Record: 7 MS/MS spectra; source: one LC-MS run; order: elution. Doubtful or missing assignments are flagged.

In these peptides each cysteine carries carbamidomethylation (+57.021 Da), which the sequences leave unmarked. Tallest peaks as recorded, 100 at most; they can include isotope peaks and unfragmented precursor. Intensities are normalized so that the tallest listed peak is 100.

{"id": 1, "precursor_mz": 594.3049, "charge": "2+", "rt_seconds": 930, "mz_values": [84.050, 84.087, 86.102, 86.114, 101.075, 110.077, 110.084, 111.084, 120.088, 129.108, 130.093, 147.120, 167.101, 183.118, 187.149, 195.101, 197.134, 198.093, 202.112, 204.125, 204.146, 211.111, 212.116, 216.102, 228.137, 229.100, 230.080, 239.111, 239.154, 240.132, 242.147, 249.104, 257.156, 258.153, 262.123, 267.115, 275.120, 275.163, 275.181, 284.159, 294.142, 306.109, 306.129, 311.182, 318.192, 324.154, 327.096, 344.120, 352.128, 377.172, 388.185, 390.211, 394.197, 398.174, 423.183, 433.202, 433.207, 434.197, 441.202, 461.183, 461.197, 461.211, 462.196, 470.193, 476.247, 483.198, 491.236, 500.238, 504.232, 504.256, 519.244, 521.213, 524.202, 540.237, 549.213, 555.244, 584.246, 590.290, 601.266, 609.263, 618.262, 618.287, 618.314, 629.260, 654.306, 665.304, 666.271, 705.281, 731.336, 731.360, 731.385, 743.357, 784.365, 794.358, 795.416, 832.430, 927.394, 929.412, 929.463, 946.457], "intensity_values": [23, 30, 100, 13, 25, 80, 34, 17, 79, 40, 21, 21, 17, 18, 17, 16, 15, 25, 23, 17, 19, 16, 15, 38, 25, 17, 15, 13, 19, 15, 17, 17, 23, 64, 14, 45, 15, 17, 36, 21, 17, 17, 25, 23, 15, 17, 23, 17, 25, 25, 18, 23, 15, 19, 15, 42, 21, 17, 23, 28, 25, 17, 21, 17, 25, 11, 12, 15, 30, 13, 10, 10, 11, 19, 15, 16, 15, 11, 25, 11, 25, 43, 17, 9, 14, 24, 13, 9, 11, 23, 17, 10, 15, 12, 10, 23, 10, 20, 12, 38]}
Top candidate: GALNTLNNDQK
Assignment confidence: probable
Chemical formula: C48H82N16O19; Precursor mass error: +0.9 ppm; Backbone bonds with an ion: 5 of 10
Assigned peaks: 242.147: b3, 504.232: y4, 601.266: y5-NH3, 618.287: y5, 731.360: y6, 832.430: y7, 929.412: y8-NH3, 946.457: y8

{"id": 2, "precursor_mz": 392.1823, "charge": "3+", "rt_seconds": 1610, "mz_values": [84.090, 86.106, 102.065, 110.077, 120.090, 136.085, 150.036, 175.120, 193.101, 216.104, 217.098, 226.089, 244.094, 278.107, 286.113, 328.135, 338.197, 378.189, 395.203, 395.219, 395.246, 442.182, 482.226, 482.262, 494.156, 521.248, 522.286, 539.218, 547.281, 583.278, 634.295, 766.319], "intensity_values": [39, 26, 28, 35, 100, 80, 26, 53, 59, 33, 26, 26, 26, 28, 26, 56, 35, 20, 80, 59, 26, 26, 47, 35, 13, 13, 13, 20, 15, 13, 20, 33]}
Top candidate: ENFSNTSGYR
Assignment confidence: secure
Chemical formula: C49H71N15O19; Precursor mass error: +17.0 ppm; Backbone bonds with an ion: 5 of 9
Assigned peaks: 175.120: y1, 244.094: b2, 395.203: y3, 482.226: y4, 583.278: y5

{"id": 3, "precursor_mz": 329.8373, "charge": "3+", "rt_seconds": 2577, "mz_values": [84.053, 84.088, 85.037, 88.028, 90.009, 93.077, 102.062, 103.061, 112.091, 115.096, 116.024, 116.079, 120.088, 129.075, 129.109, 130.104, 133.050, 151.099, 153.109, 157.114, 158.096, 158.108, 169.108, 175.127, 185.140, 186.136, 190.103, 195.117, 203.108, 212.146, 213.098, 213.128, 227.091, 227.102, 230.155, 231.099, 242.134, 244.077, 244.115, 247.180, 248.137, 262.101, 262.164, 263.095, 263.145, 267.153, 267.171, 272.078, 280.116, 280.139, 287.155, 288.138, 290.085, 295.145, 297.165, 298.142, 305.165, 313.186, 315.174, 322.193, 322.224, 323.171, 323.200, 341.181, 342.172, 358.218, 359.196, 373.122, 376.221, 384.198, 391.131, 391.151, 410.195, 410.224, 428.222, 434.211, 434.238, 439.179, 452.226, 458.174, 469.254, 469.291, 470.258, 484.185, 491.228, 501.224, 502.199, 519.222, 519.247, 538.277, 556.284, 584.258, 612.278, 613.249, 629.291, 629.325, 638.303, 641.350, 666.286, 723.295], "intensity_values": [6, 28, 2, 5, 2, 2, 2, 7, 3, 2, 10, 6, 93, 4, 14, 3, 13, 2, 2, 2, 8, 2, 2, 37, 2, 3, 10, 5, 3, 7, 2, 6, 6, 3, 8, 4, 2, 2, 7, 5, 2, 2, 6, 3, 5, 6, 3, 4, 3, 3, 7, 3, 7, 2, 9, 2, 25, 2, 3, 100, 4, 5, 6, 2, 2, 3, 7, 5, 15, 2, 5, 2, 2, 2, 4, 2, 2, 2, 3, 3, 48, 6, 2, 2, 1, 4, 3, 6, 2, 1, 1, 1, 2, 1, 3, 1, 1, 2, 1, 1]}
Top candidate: KTECFFR
Assignment confidence: favoured
Assigned peaks: 158.096: y1-NH3, 213.128: b2-NH3, 230.155: b2, 305.165: y2-NH3, 322.193: y2, 323.200: y2 isotope, 341.181: b3-H2O, 342.172: b3-NH3, 359.196: b3, 373.122: int(TEC-H2O), 391.131: int(TEC), 452.226: y3-NH3, 469.254: y3, 470.258: y3 isotope, 501.224: b4-H2O, 502.199: b4-NH3, 519.222: b4, 629.291: y4, 638.303: a5, 666.286: b5

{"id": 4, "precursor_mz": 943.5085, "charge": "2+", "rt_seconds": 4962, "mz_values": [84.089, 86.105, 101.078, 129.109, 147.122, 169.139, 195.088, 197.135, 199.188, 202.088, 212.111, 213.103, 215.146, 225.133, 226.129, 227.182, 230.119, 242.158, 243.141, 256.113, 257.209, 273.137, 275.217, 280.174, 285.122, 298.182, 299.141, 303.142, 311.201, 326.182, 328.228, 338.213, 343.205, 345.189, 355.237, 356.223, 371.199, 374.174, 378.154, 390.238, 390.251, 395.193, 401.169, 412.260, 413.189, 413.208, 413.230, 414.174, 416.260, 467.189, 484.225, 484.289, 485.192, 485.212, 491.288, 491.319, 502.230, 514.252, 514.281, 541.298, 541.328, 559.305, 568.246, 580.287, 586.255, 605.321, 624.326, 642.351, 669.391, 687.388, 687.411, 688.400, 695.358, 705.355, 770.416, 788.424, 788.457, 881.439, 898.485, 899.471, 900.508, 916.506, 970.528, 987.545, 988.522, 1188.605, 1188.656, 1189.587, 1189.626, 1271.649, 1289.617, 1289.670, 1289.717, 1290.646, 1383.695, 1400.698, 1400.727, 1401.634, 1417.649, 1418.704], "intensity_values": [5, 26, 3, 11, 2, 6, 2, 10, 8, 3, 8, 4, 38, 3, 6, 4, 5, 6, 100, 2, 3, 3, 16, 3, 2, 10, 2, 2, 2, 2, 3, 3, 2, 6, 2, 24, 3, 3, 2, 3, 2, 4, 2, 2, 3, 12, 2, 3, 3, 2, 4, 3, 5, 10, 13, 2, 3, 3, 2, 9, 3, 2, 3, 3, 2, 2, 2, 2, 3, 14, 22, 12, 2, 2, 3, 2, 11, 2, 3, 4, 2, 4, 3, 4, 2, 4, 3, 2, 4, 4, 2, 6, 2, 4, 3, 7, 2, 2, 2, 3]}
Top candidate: IEIIQTSNAQTPVTDKK
Assignment confidence: uncertain
Could also be: IEILQTSNAQTPVTDKK [uncertain]
I/L variants: identical fragment masses.
Assigned peaks (first sequence): 328.228: a3, 338.213: b3-H2O, 355.237: int(IIQ), 356.223: b3, 390.238: y3, 413.208: int(PVTD), 491.288: y4, 541.298: int(PVTDK), 669.391: y6-H2O, 687.411: y6, 788.457: y7, 898.485: y8-H2O, 899.471: b8, 916.506: y8, 970.528: b9, 987.545: y9, 1188.605: y11, 1271.649: y12-H2O, 1289.670: y12, 1400.698: y13-NH3

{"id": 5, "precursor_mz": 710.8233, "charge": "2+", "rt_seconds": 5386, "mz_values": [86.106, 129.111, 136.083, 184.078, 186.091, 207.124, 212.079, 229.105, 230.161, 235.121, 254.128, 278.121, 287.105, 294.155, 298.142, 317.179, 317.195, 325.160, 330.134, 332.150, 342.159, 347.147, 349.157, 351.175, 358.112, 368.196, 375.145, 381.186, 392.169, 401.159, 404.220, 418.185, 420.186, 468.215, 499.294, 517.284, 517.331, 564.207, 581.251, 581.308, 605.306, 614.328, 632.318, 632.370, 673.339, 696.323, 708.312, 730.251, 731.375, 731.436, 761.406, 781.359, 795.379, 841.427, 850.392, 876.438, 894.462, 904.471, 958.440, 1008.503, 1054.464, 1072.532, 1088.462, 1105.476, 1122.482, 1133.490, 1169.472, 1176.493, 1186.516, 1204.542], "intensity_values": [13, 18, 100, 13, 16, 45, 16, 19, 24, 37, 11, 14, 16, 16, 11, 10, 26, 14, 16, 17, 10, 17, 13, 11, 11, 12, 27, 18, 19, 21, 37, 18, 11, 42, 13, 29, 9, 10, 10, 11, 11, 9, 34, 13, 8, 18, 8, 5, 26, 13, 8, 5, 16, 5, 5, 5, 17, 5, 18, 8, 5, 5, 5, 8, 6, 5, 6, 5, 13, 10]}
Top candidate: YANNYVDLSSM(+15.99)K
Assignment confidence: probable
Chemical formula: C61H93N15O22S; Precursor mass error: -1.4 ppm; Backbone bonds with an ion: 8 of 11
Assigned peaks: 294.155: y2, 349.157: b3, 381.186: y3, 468.215: y4, 581.308: y5, 696.323: y6, 708.312: b6-NH3, 795.379: y7, 894.462: y8-CH4SO, 958.440: y8, 1008.503: y9-CH4SO

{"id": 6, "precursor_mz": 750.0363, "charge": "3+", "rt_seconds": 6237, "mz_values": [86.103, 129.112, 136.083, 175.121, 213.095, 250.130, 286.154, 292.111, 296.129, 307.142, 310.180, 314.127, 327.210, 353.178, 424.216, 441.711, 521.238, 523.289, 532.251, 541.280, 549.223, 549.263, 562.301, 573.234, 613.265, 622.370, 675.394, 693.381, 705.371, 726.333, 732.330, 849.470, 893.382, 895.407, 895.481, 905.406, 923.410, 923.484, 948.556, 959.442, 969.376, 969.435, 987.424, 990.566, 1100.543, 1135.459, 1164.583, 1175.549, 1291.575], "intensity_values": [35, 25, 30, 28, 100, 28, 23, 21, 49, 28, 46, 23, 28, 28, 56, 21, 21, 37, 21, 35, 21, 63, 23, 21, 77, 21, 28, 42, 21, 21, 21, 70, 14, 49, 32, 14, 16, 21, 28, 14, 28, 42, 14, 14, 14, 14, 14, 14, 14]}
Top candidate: M(+15.99)RHGDISSSPDTVGVAVVNYK
Assignment confidence: probable
Chemical formula: C95H154N28O33S; Precursor mass error: -3.7 ppm; Backbone bonds with an ion: 8 of 20
Assigned peaks: 129.112: immonium R, 310.180: y2, 424.216: y3, 523.289: y4, 693.381: y6, 726.333: b6, 849.470: y8, 948.556: y9, 969.435: b9-H2O, 987.424: b9

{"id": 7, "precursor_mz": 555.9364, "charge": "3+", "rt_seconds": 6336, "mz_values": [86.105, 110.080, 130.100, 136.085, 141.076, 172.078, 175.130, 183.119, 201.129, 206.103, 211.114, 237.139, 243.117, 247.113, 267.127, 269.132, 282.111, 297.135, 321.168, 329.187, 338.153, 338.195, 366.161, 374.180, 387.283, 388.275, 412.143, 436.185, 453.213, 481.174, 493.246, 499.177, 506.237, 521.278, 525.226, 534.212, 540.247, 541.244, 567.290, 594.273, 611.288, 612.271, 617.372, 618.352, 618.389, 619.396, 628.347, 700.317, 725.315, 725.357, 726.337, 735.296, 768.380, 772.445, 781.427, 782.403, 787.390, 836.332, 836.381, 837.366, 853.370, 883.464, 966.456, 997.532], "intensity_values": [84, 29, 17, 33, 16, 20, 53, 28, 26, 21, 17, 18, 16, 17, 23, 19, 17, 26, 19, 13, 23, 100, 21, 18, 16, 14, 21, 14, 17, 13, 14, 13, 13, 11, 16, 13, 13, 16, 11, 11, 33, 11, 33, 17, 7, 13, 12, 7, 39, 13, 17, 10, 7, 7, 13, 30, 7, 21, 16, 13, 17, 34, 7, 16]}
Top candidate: IANGADSALQNASDYR
Assignment confidence: probable
Chemical formula: C68H108N22O27; Precursor mass error: +7.2 ppm; Backbone bonds with an ion: 6 of 15
Assigned peaks: 297.135: y5-H2O++, 436.185: y3-NH3, 453.213: y3, 525.226: b6-NH3, 540.247: y4, 611.288: y5, 612.271: b7-NH3, 700.317: b8, 725.315: y6, 836.332: y7-NH3, 853.370: y7, 966.456: y8

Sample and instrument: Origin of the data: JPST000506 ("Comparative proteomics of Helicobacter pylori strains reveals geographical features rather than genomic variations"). Experimental condition: organism: Helicobacter pylori. Digestion enzyme: trypsin.